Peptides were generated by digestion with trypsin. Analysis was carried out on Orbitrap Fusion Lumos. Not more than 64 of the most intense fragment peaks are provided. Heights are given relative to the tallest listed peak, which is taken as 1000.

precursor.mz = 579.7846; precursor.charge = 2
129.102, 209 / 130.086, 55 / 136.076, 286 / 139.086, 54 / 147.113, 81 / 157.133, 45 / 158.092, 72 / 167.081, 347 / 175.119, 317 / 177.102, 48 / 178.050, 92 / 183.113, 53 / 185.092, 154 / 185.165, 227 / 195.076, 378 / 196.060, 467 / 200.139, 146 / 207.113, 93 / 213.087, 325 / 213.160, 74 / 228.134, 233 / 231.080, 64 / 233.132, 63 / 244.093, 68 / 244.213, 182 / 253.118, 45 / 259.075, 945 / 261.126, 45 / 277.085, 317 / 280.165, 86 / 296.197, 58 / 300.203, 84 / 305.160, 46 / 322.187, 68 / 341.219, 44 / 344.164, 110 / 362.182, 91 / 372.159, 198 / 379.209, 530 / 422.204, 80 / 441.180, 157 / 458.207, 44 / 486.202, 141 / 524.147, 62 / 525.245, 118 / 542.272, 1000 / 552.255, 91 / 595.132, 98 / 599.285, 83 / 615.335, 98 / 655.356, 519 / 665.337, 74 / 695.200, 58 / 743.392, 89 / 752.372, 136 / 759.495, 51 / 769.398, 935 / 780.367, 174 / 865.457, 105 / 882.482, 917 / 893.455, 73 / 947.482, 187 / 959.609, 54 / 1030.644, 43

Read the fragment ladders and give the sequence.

The 2+ precursor ion, m/z 579.7846, has neutral mass 1157.555 Da.

Beginning at water plus a proton (19.018), read the y ions from the C-terminus:
y1 175.119: +156.101 = R
y2 322.187: +147.068 = F
y3 379.209: +57.022 = G
y4 542.272: +163.063 = Y
y5 655.356: +113.084 = L/I
y6 769.398: +114.042 = N
y7 882.482: +113.084 = L/I
From the final y ion to the full peptide (MH+): 276.08 = tentatively E + M(+15.99), order unknown

b ladder (N-terminus first), start = proton (1.007):
b2 277.085: +276.078 = tentatively E + M(+15.99), order unknown
b ion 780.367: +503.282 = residues not identified by this step
Subtract the last b ion from the whole peptide (MH+, less water): 360.18 = residues not identified by this step

What the steps support is <276.078>LNLYGFR; they leave the rest open. Mass does not tell L from I, so L stands for either.

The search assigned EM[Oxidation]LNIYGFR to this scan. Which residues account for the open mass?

The gap of 276.078 is EM[Oxidation], calculated 276.078.
Calculated mass 1157.554 Da; observed 1157.555 Da.

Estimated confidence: high
Fragment ions:
136.076	Imm-Y
158.092	y1-NH3
175.119	y1
200.139	int. LN-CO
213.087	b2-CH4SO
228.134	int. LN
233.132	int. M[Oxidation]L-CO
259.075	b2-H2O
261.126	int. M[Oxidation]L
277.085	b2
305.160	y2-NH3
322.187	y2
341.219	int. LNI
362.182	y3-NH3
372.159	b3-H2O
379.209	y3
486.202	b4-H2O
525.245	y4-NH3
542.272	y4
599.285	b5-H2O
655.356	y5
752.372	y6-NH3
769.398	y6
780.367	b6
865.457	y7-NH3
882.482	y7